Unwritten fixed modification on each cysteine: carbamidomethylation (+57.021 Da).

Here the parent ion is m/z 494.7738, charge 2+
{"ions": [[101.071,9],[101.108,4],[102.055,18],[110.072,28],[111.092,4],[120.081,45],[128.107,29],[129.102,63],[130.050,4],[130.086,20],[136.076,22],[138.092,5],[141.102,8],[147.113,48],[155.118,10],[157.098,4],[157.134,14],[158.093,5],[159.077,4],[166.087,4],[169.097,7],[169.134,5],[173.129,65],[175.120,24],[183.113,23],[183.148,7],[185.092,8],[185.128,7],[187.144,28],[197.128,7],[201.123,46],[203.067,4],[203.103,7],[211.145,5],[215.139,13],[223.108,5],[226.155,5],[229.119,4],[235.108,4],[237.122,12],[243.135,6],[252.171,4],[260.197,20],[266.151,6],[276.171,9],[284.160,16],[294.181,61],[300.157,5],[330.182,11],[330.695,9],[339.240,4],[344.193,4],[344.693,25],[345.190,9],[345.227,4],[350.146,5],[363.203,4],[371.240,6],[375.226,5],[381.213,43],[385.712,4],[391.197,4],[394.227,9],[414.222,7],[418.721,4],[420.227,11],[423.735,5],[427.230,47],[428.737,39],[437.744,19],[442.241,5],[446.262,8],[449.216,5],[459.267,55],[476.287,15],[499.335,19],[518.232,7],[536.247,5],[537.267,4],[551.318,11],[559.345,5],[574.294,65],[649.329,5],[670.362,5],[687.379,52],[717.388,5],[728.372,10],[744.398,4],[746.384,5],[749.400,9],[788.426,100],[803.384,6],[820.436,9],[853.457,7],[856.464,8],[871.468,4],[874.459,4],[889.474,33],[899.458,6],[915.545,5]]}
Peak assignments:
y(1) 175.120
y(3) 345.227
y(4) 459.267
y(5) 574.294
y(6) 687.379
y(6)^2 344.193
y(7) 788.426
y(8) 889.474
b(2) 201.123
y(1)-17 158.093
y(4)-17 442.241
y(7)-18^2 385.712
y(8)-18 871.468
b(2)-18 183.113
b(3)-18 284.160
a(2) 173.129
ID: VTTLDNGLR
Match probability: 0.99
Modifications: none | Calculated mass: 987.5349 Da | Precursor error: -1.9 ppm | Source protein: Mitochondrial-processing peptidase subunit alpha (PMPCA, Q10713) | Residues: 69-77 | Organism: Homo sapiens | Neutral mass: 987.533 Da | Order not fixed by the main ion series: G7-L8

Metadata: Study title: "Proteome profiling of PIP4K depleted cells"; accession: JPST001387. The origin of the sample is Homo sapiens. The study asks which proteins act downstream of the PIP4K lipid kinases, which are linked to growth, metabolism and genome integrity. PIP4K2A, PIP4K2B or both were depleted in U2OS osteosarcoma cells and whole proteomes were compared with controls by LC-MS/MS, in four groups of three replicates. U2OS cells depleted of PIP4K2A, PIP4K2B or both; proteome digestion and LC-MS/MS on a Q Exactive. Proteins were subjected to digestion with trypsin. The mass spectrometer was Q Exactive.